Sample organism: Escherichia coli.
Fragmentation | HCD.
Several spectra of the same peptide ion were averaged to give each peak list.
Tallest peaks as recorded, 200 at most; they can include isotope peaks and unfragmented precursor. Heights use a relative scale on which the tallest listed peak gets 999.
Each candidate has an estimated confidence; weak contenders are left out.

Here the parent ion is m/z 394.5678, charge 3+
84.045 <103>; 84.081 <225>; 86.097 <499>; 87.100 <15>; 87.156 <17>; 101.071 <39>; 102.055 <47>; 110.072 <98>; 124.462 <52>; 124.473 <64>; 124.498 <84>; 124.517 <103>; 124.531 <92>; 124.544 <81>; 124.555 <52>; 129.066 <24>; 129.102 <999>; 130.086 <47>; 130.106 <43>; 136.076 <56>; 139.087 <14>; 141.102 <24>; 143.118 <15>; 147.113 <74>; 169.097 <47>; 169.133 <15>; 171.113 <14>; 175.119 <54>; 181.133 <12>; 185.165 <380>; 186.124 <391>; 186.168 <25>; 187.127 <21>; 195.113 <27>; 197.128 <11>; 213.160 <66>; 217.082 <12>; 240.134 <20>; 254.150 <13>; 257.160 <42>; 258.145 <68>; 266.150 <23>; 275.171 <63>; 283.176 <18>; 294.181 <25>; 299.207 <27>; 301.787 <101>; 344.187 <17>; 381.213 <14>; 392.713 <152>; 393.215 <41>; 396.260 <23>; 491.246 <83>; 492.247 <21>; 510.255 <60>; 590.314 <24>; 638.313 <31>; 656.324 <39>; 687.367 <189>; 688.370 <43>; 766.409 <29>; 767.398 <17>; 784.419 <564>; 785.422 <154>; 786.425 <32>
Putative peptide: VLGKPPVSEQK
Assignment confidence: 0.99
PTMs: none; Matched intensity: 82%; Backbone bonds with an ion: 7 of 10; From protein: Peptidyl-tRNA hydrolase (pth, P0A7D1); Residues: 150-160; Order taken from the database: V1-L2, G3-K4, S8-E9
Explained peaks: 84.045 immonium E-H2O, 84.081 immonium K-NH3, 86.097 immonium L/I, 87.100 immonium L/I isotope, 101.071 immonium Q, 102.055 immonium E, 129.102 y1-H2O, 130.086 y1-NH3, 130.106 y1-H2O isotope, 143.118 int(LG-CO), 147.113 y1, 169.133 int(PV-CO), 171.113 int(LG), 185.165 a2, 186.124 int(GK), 186.168 a2 isotope, 187.127 int(GK) isotope, 195.113 int(PP), 197.128 int(PV), 213.160 b2, 217.082 int(SE), 257.160 y2-H2O, 258.145 y2-NH3, 275.171 y2, 283.176 int(GKP), 294.181 int(PPV), 299.207 int(LGK), 344.187 y6++, 381.213 int(PPVS), 392.713 y7++, 393.215 y7++ isotope, 396.260 int(LGKP), 491.246 y4, 492.247 y4 isotope, 510.255 int(PPVSE), 590.314 y5, 638.313 int(PPVSEQ), 687.367 y6, 688.370 y6 isotope, 766.409 y7-H2O, 767.398 y7-NH3, 784.419 y7, 785.422 y7 isotope, 786.425 y7 2nd isotope